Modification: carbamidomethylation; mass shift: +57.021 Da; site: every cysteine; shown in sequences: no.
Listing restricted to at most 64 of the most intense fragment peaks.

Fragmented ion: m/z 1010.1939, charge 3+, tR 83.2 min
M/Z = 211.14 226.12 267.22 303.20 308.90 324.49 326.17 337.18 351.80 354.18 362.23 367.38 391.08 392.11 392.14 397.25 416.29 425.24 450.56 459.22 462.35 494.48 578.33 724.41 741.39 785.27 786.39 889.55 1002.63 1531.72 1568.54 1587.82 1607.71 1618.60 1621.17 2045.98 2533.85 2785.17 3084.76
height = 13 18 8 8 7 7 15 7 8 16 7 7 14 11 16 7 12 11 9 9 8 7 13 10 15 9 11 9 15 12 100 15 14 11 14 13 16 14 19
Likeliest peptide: VVHLEYNGSTESEIDPQQLVNLFLVGK (60%)
Observed mass: 3027.560 Da
Interpreted peaks: 303.20 -> y3, 416.29 -> y4, 578.33 -> b5, 741.39 -> b6, 889.55 -> y8, 1002.63 -> y9

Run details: The specimen is from Schistosoma mansoni. The sample: material: esophageal fragment; time: adult, 45 days after mouse infection. Protein digestion was performed with trypsin.